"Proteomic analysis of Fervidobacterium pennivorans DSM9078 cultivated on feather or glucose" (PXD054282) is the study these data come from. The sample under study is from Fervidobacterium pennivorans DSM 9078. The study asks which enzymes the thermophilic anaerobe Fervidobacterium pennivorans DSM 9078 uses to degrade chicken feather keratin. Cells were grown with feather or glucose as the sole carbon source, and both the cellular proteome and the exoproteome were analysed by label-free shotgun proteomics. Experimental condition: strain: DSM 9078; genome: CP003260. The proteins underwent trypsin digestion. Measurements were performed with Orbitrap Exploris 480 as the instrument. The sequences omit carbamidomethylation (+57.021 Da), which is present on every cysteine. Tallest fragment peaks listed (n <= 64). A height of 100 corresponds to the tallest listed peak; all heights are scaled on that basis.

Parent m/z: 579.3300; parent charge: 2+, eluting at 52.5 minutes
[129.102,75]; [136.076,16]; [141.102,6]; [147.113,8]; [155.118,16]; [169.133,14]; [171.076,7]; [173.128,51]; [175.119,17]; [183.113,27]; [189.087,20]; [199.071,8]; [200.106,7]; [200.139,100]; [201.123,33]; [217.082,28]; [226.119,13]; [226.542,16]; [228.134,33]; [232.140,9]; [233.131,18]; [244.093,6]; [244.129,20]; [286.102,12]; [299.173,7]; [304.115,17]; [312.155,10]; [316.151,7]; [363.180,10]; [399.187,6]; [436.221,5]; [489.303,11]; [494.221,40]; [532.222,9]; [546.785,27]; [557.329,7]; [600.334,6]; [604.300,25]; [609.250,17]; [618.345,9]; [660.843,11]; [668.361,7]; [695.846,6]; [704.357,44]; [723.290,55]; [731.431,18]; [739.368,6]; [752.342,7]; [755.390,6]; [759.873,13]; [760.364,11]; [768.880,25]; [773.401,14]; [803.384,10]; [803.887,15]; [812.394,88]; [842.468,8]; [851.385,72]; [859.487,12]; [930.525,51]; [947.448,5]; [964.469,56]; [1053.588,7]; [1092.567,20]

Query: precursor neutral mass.
The expression (m/z − 1.00728) × 2 evaluates to 1156.645 Da.

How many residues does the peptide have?
Residues: 10.

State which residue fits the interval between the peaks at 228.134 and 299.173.
Taking the difference yields 71.039, in agreement with alanine (A), residue mass 71.037.

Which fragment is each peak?
| m/z | ion |
|---|---|
| 147.113 | y(1)+ |
| 489.303 | y(4)+ |
| 618.345 | y(5)+ |
| 731.431 | y(6)+ |
| 859.487 | y(7)+ |
| 930.525 | y(8)+ |
| 228.134 | b(2)+ |
| 299.173 | b(3)+ |
| 129.102 | y(1)-H2O+ |
| 600.334 | y(5)-H2O+ |
| 842.468 | y(7)-NH3+ |
| 200.139 | a(2)+ |

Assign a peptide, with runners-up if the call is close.
- NIAQLETQLK (confidence 99%)
Likely co-fragmented peptide: ISESLDKLKNDMMGR, charge 3, m/z 579.63; its peaks: y(1)+ 175.119, b(2)+ 201.123, y(2)+ 232.140, y(3)+ 363.180, y(4)+ 494.221, y(5)+ 609.250, y(6)+ 723.290, b(7)+ 773.401, y(7)+ 851.385, y(8)+ 964.469, y(9)+ 1092.567